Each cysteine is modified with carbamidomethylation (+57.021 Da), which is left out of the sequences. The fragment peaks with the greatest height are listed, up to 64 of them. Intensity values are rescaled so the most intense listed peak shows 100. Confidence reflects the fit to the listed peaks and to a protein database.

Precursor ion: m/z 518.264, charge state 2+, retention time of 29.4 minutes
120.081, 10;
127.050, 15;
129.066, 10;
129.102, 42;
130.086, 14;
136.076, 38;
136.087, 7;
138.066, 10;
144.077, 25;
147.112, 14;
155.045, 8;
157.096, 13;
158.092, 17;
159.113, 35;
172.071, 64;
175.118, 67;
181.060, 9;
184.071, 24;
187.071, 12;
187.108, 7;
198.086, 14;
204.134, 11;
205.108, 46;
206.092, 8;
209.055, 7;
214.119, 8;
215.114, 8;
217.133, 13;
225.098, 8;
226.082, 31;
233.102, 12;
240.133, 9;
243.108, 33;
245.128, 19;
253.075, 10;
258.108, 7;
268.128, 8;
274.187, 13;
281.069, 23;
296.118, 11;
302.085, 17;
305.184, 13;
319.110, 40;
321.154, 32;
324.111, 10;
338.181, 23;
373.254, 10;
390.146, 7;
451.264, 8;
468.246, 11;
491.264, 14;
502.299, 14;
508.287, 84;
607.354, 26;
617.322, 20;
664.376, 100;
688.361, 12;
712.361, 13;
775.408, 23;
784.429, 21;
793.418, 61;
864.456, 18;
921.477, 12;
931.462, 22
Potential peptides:
  NGAEGVGLYR | 99%
Chemical formula: C44H70N14O15
Share of listed intensity explained: 59%
Bond coverage: 9 of 9
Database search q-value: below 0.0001
Species: Proteus mirabilis
Observed mass: 1034.513 Da
Explained peaks:
* 129.066 = internal GA
* 129.102 = internal GV-CO
* 136.076 = imm Y
* 144.077 = a2
* 155.045 = b2-NH3
* 157.096 = internal GV
* 158.092 = y1-NH3
* 172.071 = b2
* 175.118 = y1
* 187.071 = internal EG
* 214.119 = internal GVG
* 215.114 = a3
* 225.098 = b3-H2O
* 226.082 = b3-NH3
* 243.108 = b3
* 258.108 = internal GAE
* 321.154 = y2-NH3
* 338.181 = y2
* 451.264 = y3
* 491.264 = y4-NH3
* 508.287 = y4
* 607.354 = y5
* 664.376 = y6
* 775.408 = y7-H2O
* 793.418 = y7
* 864.456 = y8
* 921.477 = y9

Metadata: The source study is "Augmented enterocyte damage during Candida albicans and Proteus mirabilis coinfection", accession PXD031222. Organisms in this study: Candida albicans and Proteus mirabilis HI4320. Recorded for this sample: strain: HI4320; medium: KBM cell culture medium; treatment: none (unconditioned medium); time: 5 h. Protease for the digest: trypsin. Acquired on Q Exactive HF.